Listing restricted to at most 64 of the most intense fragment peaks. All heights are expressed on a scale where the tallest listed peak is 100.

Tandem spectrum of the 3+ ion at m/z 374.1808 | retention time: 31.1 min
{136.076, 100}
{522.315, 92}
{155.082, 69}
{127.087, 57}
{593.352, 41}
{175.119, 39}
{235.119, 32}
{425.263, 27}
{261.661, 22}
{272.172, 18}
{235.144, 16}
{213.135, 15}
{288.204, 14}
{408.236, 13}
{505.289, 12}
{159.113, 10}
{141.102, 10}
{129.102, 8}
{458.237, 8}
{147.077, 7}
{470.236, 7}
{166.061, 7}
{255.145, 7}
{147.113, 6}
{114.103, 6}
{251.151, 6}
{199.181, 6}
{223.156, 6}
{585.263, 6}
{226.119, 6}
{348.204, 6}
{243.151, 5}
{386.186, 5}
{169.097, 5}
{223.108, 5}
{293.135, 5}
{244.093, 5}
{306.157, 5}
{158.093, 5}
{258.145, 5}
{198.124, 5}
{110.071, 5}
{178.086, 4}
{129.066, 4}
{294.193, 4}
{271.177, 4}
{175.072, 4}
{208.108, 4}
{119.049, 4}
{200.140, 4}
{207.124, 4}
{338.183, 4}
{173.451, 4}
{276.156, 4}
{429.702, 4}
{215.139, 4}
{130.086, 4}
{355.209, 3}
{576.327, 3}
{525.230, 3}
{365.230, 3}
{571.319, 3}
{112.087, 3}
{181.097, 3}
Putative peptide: none found
Neutral mass: 1119.521 Da

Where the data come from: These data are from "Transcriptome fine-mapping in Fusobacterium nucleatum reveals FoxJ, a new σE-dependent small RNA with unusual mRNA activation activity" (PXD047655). Sample from Fusobacterium nucleatum subsp. nucleatum ATCC 23726. Experimental condition: strain: ATCC 23726; material: cells; genome: NZ_CP028109.1. Digested with trypsin. Fragmentation by HCD; spectra measured on Orbitrap Fusion.